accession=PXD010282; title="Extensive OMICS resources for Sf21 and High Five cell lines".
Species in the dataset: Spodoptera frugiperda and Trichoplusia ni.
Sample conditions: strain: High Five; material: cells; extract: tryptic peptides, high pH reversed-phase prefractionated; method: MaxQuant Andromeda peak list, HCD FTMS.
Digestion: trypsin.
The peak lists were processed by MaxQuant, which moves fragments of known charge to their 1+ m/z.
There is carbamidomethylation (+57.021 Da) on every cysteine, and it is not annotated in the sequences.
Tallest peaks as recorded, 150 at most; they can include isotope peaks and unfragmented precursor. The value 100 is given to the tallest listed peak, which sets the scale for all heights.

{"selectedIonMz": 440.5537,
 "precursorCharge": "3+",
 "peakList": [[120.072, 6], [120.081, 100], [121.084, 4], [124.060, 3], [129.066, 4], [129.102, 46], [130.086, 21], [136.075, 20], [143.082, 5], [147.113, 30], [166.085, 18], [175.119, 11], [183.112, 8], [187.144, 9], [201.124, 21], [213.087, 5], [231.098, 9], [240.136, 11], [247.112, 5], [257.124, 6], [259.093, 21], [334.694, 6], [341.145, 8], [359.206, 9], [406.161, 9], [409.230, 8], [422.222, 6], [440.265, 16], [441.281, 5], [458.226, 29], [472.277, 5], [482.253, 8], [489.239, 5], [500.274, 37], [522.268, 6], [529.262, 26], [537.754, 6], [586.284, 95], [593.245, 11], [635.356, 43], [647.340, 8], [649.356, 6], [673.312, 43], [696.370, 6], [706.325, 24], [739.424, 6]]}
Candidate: KIEEFSGAN[-17.0265]VDK
How sure: 0.70
Observed mass: 1318.639 Da
Peaks accounted for: y1 = 147.113; y4 = 458.226; y5 = 529.262; y6 = 586.284; y7 = 673.312; b4 = 500.274; b5 = 647.340; y1-18 = 129.102; y1-17 = 130.086; a4 = 472.277; int. GA = 129.066; int. EE-28 = 231.098; int. EE = 259.093; int. EEF = 406.161; immonium F = 120.081; immonium F+i = 121.084